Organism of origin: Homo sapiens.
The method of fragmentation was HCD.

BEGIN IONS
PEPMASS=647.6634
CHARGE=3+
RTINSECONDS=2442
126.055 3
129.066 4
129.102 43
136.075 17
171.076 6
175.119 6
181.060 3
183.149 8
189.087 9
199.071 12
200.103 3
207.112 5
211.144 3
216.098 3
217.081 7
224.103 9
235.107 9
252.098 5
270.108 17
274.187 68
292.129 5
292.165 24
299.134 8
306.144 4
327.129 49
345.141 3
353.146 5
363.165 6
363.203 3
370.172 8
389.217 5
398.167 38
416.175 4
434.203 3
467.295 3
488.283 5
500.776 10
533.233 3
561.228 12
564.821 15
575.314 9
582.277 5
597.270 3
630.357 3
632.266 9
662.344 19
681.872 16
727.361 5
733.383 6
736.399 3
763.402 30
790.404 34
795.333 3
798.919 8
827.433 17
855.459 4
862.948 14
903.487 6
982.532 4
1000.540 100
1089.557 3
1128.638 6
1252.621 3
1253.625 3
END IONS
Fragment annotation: {"129.066": "int. AG", "136.075": "immonium Y", "175.119": "y1", "183.149": "int. PI-CO", "189.087": "a2", "199.071": "b2-H2O", "200.103": "int. AGA", "207.112": "int. AY-CO", "211.144": "int. PI", "216.098": "int. SAG", "217.081": "b2", "235.107": "int. AY", "270.108": "b3-H2O", "274.187": "y2", "292.129": "int. GAY", "292.165": "int. YK", "306.144": "int. AYA", "327.129": "b4-H2O", "345.141": "b4", "363.165": "int. AGAY", "363.203": "int. AYK", "389.217": "y3", "398.167": "b5-H2O", "416.175": "b5", "488.283": "y4", "500.776": "y10++", "561.228": "b6-H2O", "564.821": "y11++", "575.314": "y5", "632.266": "b7-H2O", "662.344": "y6", "681.872": "y13++", "733.383": "y7", "763.402": "y14++", "790.404": "y8", "795.333": "b8-H2O", "798.919": "y15++", "827.433": "y16++", "862.948": "y17++", "903.487": "y9", "982.532": "y10-H2O", "1000.540": "y10", "1128.638": "y11"}
Top candidate: ESAGAYAYKPIGASSVDVR (prob. 99%)
Mods: none
Chemical formula: C85H133N23O29
Calculated monoisotopic mass: 1939.9640 Da
Mass error: +2.3 ppm
Protein: Inositol hexakisphosphate kinase 2 (IP6K2, Q9UHH9)
Residues: 362-380
Protein's organism: Homo sapiens
Observed mass: 1939.968 Da
Stretches of unproven order: E1-S2, A7-Y8